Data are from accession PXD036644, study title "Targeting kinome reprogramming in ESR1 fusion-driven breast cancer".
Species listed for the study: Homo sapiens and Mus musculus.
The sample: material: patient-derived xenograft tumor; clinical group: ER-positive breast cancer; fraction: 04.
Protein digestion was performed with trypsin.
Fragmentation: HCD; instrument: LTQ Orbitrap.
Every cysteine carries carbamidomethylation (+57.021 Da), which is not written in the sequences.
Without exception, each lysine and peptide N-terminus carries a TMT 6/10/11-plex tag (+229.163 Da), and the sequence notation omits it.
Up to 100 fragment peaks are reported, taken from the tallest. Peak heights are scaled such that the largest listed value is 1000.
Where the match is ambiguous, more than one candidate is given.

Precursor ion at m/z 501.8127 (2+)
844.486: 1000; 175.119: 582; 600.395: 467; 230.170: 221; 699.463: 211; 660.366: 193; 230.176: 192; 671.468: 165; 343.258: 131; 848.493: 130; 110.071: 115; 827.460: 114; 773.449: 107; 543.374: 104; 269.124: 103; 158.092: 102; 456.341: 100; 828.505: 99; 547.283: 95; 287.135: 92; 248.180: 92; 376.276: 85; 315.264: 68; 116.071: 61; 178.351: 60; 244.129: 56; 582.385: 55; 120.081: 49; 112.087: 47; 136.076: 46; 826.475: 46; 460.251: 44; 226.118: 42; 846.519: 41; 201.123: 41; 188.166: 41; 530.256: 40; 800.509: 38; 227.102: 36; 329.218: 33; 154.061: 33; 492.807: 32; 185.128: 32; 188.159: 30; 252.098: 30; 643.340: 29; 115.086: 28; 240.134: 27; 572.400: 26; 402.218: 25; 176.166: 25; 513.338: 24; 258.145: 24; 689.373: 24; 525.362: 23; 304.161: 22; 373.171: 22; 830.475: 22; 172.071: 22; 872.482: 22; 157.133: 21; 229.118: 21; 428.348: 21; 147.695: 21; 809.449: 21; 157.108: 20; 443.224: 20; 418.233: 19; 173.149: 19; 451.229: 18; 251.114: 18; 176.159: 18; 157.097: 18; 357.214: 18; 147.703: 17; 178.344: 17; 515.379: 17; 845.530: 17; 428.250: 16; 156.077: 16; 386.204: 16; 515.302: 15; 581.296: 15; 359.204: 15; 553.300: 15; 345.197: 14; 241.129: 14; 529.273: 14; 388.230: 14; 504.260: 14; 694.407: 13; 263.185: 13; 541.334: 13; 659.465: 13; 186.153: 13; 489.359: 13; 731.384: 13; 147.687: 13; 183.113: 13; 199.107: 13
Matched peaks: 112.087 [Imm-R-NH3] | 157.108 [y1-H2O] | 158.092 [y1-NH3] | 175.119 [y1] | 226.118 [internal-SGV-H2O] | 230.170 [intact tag] | 240.134 [internal-LSG-H2O] | 244.129 [internal-SGV] | 258.145 [internal-LSG] | 287.135 [y2-NH3] | 304.161 [y2] | 315.264 [a1] | 343.258 [b1] | 357.214 [internal-LSGV] | 373.171 [internal-SGVE] | 386.204 [y3-NH3] | 428.348 [a2] | 443.224 [y4-NH3] | 456.341 [b2] | 460.251 [y4] | 492.807 [parent-H2O^2] | 515.379 [a3] | 525.362 [b3-H2O] | 529.273 [y5-H2O] | 530.256 [y5-NH3] | 543.374 [b3] | 547.283 [y5] | 572.400 [a4] | 582.385 [b4-H2O] | 600.395 [b4] | 643.340 [y6-NH3] | 660.366 [y6] | 671.468 [a5] | 699.463 [b5] | 800.509 [a6] | 828.505 [b6]
Candidate peptides: {"LLSGVER": "90%"}
Cleavages seen: 6 of 6; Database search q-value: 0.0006; Protein's organism: Homo sapiens; Measured neutral mass: 1001.611 Da; Residues whose order the peaks leave open: none